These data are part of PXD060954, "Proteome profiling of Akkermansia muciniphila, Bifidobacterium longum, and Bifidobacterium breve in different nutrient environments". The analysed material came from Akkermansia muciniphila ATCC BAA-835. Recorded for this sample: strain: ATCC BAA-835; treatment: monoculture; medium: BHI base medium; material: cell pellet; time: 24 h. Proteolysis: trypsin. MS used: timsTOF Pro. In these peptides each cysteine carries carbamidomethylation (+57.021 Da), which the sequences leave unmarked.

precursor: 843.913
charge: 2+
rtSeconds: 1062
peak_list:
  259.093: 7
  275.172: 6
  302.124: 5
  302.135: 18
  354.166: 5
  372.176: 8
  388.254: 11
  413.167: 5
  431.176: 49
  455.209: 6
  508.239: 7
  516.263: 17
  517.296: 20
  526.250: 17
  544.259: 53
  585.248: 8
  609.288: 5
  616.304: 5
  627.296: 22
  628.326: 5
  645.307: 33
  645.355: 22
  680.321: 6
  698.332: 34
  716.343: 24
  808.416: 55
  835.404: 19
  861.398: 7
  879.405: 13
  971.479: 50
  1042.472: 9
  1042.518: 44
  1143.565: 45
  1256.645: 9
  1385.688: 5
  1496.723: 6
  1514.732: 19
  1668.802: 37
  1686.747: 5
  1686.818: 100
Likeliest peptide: TAEELTAYYQELQK (confidence 0.99)
Bonds covered: 11 of 13
Ion assignments: {"y2": 275.17, "y3": 388.25, "y4": 517.30, "y5": 645.36, "y6": 808.42, "y7": 971.48, "y8": 1042.52, "y9": 1143.57, "y10": 1256.65, "y11": 1385.69, "y12": 1514.73, "b3": 302.14, "b4": 431.18, "b5": 544.26, "b6": 645.31, "b7": 716.34, "b8": 879.41, "b9": 1042.47, "y5-NH3": 628.33, "y12-H2O": 1496.72, "b4-H2O": 413.17, "b5-H2O": 526.25, "b6-H2O": 627.30, "b7-H2O": 698.33, "b8-H2O": 861.40, "a5": 516.26, "prec-NH3++": 835.40, "prec": 1686.82, "internal-EE": 259.09, "internal-EEL-H2O": 354.17, "internal-EEL": 372.18}